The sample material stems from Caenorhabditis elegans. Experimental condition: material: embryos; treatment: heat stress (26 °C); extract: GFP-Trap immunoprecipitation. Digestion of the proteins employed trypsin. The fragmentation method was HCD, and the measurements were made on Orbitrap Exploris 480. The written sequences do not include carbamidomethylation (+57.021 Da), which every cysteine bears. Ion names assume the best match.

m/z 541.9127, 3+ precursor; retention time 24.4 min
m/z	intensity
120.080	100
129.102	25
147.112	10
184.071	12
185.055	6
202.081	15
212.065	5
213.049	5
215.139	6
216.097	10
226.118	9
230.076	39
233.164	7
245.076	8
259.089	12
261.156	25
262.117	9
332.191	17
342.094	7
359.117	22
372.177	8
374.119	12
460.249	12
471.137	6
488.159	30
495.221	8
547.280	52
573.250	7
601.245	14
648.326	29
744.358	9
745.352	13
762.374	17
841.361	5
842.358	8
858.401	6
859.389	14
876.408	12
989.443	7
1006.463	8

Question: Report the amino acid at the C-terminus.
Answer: Residue: lysine (K).

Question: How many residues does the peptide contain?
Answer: It has 14 residues.

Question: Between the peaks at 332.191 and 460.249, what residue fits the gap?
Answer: The peaks are 128.058 apart, matching glutamine (Q) with residue mass 128.059.

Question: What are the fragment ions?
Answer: 147.11 is y(1) +K, 261.16 is y(2) +N, 332.19 is y(3) +A, 460.25 is y(4) +Q, 547.28 is y(5) +S, 648.33 is y(6) +T, 762.37 is y(7) +N, 876.41 is y(8) +N, 230.08 is b(2) +ND, 359.12 is b(3) +E, 488.16 is b(4) +E, 601.25 is b(5) +L, 129.10 is y(1)-H2O, 744.36 is y(7)-H2O, 858.40 is y(8)-H2O, 859.39 is y(8)-NH3, 1006.46 is y(9)-NH3, 212.07 is b(2)-H2O, 213.05 is b(2)-NH3, 342.09 is b(3)-NH3, 471.14 is b(4)-NH3, 202.08 is a(2), 573.25 is a(5), 216.10 is internal NT, 245.08 is internal DE, 259.09 is internal EE, 262.12 is internal FN, 372.18 is internal EEL, 374.12 is internal DEE, 120.08 is imm(F)

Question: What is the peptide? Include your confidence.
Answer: {"NDEELFNNTSQANK": "99%"}

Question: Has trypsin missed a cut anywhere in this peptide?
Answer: Zero.

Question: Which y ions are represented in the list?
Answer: y1, y2, y3, y4, y5, y6, y7 and y8.

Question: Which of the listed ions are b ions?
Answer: b2, b3, b4 and b5.

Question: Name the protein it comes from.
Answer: Guanyl-specific ribonuclease pgl-1 (pgl-1, Q9TZQ3), residues 29 to 42.